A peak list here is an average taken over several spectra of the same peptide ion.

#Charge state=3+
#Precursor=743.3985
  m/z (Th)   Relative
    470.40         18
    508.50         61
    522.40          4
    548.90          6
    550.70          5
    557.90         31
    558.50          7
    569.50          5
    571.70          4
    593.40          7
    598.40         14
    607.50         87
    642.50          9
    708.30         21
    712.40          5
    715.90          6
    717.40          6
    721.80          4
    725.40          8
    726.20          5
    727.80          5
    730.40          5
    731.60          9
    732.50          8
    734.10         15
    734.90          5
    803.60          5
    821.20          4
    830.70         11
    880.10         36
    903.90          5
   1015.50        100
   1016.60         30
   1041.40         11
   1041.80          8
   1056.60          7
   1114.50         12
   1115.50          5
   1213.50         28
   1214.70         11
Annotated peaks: 470.40 y4, 569.50 y5, 803.60 y7, 1015.50 y9, 508.50 y9++, 593.40 y11++, 522.40 b9++, 1213.50 b11, 607.50 b11++, 830.70 b15++, 880.10 b16++, 734.10 y14-H2O++, 598.40 b11-H2O++, 557.90 y10++ or b10++, 1114.50 b10 or y10, 1016.60 y9 iso1, 1214.70 b11 iso1
Peptide candidates: {"EREEVTDLAAVPDAYVPIIK": "90%"}
PTMs: none
Elemental formula: C100H162N24O33
Theoretical neutral mass: 2227.1736 Da
Bonds covered: 5 of 19

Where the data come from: Sample organism: Schizosaccharomyces pombe. Fragmentation by CID. MS2 resolution: low (0.5 m/z tolerance).